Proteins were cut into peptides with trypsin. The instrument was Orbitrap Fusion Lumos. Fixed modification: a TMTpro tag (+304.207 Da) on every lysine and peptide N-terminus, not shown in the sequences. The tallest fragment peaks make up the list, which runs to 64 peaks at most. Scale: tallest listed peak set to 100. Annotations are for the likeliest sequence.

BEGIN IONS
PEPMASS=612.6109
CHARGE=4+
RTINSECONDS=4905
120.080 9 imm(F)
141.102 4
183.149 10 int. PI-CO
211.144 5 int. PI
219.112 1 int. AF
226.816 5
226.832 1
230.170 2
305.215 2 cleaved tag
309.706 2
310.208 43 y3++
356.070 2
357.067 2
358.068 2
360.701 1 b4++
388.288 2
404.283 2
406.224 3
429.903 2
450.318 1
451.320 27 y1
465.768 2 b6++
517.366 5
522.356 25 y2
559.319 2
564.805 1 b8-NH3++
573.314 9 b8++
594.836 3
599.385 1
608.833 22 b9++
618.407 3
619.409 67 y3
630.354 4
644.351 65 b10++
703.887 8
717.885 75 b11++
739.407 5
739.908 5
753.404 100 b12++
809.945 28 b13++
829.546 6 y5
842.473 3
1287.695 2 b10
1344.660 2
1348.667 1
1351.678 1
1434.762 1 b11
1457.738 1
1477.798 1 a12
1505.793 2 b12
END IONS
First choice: SGRDPISQAAFALPLPAK (99%)
Modified residues: only the fixed ones
Calculated mass: 2446.4193 Da
Matched intensity: 87%
Bond coverage: 11 of 17
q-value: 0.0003
Precursor neutral mass: 2446.414 Da